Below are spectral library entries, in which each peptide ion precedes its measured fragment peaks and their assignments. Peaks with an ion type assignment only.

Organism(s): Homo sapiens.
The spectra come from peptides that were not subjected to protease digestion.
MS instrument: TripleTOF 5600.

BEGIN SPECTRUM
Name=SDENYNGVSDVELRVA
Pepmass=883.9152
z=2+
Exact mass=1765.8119
m/z;int;annotation
203.073;27;b2
332.111;15;b3
345.228;25;y3
458.308;31;y4
587.351;38;y5
609.224;27;b5
686.433;50;y6
801.451;28;y7
888.487;99;y8
987.550;30;y9
1026.595;12;y10-H2O
1044.584;98;y10
1158.624;100;y11
1321.711;33;y12
1435.754;20;y13
END SPECTRUM
Match confidence: secure, 99%

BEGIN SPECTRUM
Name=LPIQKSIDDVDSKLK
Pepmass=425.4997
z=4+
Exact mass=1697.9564
m/z;int;annotation
129.100;92;y1-H2O
147.109;23;y1
211.141;24;b2
238.164;100;y4 2+
397.232;50;y14 4+
460.233;33;y8 2+
590.354;88;y5
679.879;27;y12-NH3 2+
689.431;18;y6
744.924;18;y13 2+
768.418;37;b14-NH3 2+
804.437;27;y7
901.477;29;y8-H2O
1119.613;30;y10
1224.657;83;b11
1247.723;52;y11
1585.899;30;y14
END SPECTRUM
Match confidence: secure, 99%

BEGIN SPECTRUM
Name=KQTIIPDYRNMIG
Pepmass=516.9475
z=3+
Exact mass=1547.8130
m/z;int;annotation
104.054;10;immonium M
240.136;9;b2-NH3
257.160;12;b2
434.203;10;y4
434.211;17;internal YRN
471.289;30;b4
483.224;16;y8 2+
532.252;9;internal PDYR
565.261;15;internal YRNM
584.376;36;b5
646.294;21;internal PDYRN
680.850;38;b11 2+
753.376;24;y6
777.323;18;internal PDYRNM
796.454;9;b7
965.448;65;y8
1229.656;66;b10
1342.687;10;b11-H2O
1360.723;100;b11
1473.782;26;b12
END SPECTRUM
Match confidence: secure, 99%

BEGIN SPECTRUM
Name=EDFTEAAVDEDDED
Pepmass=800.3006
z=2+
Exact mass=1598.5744
m/z;int;annotation
120.081;28;immonium F
203.068;13;internal DD-CO
217.082;21;a2
231.062;20;internal DD
245.076;100;b2
263.081;15;y2
302.130;15;internal TEA
360.107;47;y3-H2O
475.124;32;internal DEDD
475.136;49;y4-H2O
475.185;25;b4-H2O
604.178;35;y5-H2O
622.233;16;b5
693.270;19;b6
737.206;16;y6
746.301;29;b7-H2O
764.298;28;b7
836.276;24;y7
845.359;22;b8-H2O
863.371;20;b8
978.413;15;b9
END SPECTRUM
Match confidence: secure, 99%